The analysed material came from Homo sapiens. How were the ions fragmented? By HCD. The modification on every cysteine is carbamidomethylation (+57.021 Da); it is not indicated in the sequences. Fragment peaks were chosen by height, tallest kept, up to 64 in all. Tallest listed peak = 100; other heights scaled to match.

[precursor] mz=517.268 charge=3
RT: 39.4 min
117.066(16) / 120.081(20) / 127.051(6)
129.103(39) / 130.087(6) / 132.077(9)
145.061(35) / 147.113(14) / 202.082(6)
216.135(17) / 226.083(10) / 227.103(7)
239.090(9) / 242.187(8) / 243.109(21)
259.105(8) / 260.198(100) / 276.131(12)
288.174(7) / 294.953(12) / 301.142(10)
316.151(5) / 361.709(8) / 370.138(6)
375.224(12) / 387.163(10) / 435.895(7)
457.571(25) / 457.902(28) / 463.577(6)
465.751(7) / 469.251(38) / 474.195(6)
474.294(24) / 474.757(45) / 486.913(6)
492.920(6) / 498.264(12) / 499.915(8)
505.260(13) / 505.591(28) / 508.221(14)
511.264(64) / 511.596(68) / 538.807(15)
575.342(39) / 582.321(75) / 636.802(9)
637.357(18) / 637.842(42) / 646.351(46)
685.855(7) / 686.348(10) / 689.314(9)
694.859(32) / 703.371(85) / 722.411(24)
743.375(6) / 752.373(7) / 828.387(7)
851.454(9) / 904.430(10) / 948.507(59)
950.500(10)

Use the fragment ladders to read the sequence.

The precursor at m/z 517.268, charge 3+, has a neutral mass of 1548.782 Da.

y ladder as read from the C-terminus, with water plus a proton (19.018) as the base:
y1 147.113: +128.095 = K
y2 260.198: +113.085 = L/I
y3 375.224: +115.026 = D
y4 474.294: +99.070 = V
y5 575.342: +101.048 = T
y6 722.411: +147.069 = F
y7 851.454: +129.043 = E
y8 948.507: +97.053 = P
How far from the last y ion to MH+? 601.28 = unidentified residues

b ladder from the N-terminus, baseline proton = 1.007:
b2 145.061: +144.054 = perhaps G + S (order unknown)
b3 259.105: +114.044 = N
b4 387.163: +128.058 = Q
b5 474.195: +87.032 = S
b? 828.387: +354.192 = unidentified residues

b 474.195 plus y 948.507 differs from the neutral mass plus two protons by 128.09 = K

Combined: <gap 144.054>NQSKPEFTVDLK. These steps give only the mass of each gap. Leu and Ile weigh the same, so both are written L.

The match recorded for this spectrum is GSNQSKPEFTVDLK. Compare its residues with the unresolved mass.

The gap of 144.054 is GS, calculated 144.053.
The peptide's calculated mass is 1548.778 Da.

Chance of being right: 0.99
Ion assignments: a2 (117.066), immonium F (120.081), b2-H2O (127.051), y1-H2O (129.103), y1-NH3 (130.087), b2 (145.061), y1 (147.113), int SN (202.082), int SK (216.135), int PE (227.103), y2-H2O (242.187), int NQ (243.109), b3 (259.105), y2 (260.198), y5++ (288.174), int TVD (316.151), y6++ (361.709), b4-NH3 (370.138), y3 (375.224), b4 (387.163), y8-H2O++ (465.751), y12+++ (469.251), b5 (474.195), y4 (474.294), y8++ (474.757), y13+++ (498.264), p-H2O+++ (511.264), p-NH3+++ (511.596), y9++ (538.807), y5 (575.342), y10++ (582.321), b12-H2O++ (636.802), y11-NH3++ (637.842), y11++ (646.351), int PEFTVD (689.314), y12-NH3++ (694.859), y12++ (703.371), y6 (722.411), b8 (828.387), y7 (851.454), y8 (948.507)